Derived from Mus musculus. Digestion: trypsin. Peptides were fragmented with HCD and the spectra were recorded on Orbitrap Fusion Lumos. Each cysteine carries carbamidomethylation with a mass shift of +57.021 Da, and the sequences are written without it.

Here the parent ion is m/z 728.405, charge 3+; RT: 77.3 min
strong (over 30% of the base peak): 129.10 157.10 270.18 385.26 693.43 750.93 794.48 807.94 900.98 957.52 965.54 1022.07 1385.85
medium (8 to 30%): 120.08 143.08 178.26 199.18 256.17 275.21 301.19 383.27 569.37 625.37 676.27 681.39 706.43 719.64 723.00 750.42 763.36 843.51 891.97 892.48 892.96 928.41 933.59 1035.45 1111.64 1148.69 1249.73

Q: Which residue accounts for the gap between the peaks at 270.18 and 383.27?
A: Observed difference: 113.09. Matching residue: leucine or isoleucine (L/I). Residue mass: 113.08.

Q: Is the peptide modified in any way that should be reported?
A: Yes (carbamylation on the N-terminus).

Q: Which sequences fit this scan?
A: (carb)-LIIWDSYTTNKVHAIPLR (0.85)

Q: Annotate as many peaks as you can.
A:
129.10,a1
157.10,b1
270.18,b2
383.27,b3
385.26,y3
569.37,y5
625.37,y11²⁺
706.43,y6
750.42,y13²⁺
750.93,y13²⁺ 13C
807.94,y14²⁺
891.97,y15-H2O²⁺
900.98,y15²⁺
933.59,y8
957.52,y16²⁺
1148.69,y10
1249.73,y11

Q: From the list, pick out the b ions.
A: b1, b2 and b3.